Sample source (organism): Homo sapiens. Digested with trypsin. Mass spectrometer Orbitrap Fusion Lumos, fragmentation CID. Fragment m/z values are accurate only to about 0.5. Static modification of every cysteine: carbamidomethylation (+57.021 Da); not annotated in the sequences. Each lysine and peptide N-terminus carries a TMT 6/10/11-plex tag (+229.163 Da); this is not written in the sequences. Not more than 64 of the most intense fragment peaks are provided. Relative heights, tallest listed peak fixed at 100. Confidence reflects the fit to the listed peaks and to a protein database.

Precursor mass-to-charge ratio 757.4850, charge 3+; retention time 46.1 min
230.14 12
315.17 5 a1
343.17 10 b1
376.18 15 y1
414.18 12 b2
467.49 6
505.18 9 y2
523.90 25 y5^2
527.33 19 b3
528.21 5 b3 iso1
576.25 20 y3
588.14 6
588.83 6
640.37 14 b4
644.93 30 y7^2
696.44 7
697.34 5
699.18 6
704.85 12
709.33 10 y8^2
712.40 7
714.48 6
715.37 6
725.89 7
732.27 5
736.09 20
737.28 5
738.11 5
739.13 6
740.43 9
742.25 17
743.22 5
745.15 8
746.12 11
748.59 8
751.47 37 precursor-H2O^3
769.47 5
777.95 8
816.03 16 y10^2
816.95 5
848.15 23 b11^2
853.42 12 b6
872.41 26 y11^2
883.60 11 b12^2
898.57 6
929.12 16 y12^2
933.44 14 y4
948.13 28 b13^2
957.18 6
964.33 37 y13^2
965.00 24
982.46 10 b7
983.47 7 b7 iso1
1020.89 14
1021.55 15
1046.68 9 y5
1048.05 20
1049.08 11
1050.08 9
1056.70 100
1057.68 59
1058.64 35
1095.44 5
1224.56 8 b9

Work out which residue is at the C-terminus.
K = lysine.

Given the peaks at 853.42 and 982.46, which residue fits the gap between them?
A residue mass of 129.04, that of glutamate (E), matches the observed gap of 129.04.

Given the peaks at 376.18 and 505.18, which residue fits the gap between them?
A difference of 129.00 is observed; it matches glutamate (E), residue mass 129.04.

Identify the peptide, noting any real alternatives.
1) IALLNVELELKAEK | high

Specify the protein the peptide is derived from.
T-complex protein 1 subunit eta (CCT7, Q99832), residues 237 to 250.

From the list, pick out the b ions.
b1, b2, b3, b4, b6, b7, b9, b11, b12 and b13.

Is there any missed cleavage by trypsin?
1, C-terminal to K11.

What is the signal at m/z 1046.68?
The signal at m/z 1046.68 corresponds to y5, namely the last 5 residues (LKAEK), charge 1+.